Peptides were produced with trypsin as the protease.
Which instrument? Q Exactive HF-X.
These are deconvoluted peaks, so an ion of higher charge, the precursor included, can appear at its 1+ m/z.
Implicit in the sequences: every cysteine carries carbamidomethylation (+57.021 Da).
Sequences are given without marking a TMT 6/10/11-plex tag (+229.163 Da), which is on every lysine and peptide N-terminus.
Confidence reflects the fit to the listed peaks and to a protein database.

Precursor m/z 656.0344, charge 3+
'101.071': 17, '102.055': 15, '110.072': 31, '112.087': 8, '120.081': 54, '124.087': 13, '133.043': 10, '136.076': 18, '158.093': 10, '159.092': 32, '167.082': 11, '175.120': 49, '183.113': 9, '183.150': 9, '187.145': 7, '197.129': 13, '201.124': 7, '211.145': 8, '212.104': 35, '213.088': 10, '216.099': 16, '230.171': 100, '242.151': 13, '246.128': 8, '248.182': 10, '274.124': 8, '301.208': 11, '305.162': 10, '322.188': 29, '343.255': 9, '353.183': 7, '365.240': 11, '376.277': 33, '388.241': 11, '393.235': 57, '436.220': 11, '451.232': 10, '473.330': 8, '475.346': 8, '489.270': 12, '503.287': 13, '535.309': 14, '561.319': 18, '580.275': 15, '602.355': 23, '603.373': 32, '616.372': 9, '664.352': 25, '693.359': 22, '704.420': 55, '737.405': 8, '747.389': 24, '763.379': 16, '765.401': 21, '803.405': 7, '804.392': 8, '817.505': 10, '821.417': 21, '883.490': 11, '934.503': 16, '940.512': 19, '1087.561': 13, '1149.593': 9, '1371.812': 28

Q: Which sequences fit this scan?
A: {"YPLTISQLQIEEFR": "99%"}

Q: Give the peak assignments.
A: 101.071 immonium Q, 102.055 immonium E, 112.087 immonium R-17, 120.081 immonium F, 136.076 immonium Y, 158.093 y(1)-17, 175.120 y(1), 230.171 whole tag, 305.162 y(2)-17, 322.188 y(2), 365.240 a(1), 393.235 b(1), 451.232 y(3), 580.275 y(4), 603.373 b(3), 693.359 y(5), 704.420 b(4), 803.405 y(6)-18, 804.392 y(6)-17, 817.505 b(5), 821.417 y(6), 934.503 y(7), 1149.593 y(9)

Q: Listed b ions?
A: b1, b3, b4 and b5.

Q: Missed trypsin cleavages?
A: None present.